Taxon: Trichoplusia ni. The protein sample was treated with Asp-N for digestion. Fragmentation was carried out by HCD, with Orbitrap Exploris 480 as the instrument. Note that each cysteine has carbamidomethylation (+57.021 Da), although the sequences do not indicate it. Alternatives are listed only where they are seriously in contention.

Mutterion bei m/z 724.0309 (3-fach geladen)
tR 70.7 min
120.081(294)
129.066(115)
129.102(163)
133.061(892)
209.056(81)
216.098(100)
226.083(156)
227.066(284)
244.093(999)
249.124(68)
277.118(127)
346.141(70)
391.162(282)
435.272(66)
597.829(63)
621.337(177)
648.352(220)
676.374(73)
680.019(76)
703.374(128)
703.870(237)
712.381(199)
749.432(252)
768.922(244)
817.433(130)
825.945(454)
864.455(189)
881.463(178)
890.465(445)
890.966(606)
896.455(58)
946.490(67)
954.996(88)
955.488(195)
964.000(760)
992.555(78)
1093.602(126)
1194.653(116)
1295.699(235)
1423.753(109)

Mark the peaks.
435.272 y3 +RLF, 621.337 y5 +GE, 749.432 y6 +K, 864.455 y7 +D, 992.555 y8 +K, 1093.602 y9 +T, 1194.653 y10 +T, 597.829 y10^2, 1295.699 y11 +T, 648.352 y11^2, 1423.753 y12 +Q, 712.381 y12^2, 768.922 y13^2 +L, 825.945 y14^2 +N, 890.465 y15^2 +E, 964.000 y16^2 +F, 244.093 b2 +DQ, 391.162 b3 +F, 703.374 y12-H2O^2, 703.870 y12-NH3^2, 817.433 y14-NH3^2, 881.463 y15-H2O^2, 954.996 y16-H2O^2, 955.488 y16-NH3^2, 226.083 b2-H2O, 227.066 b2-NH3, 216.098 a2, 249.124 int. FE-CO, 277.118 int. FE, 120.081 immonium F, 890.966 y15^2 isotope

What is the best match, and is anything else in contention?
DQFENLQTTTKDKGERLF
Estimated confidence: high, 99%

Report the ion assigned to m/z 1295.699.
The peak at m/z 1295.699 belongs to y11, i.e. the last 11 residues (TTTKDKGERLF), charge 1+.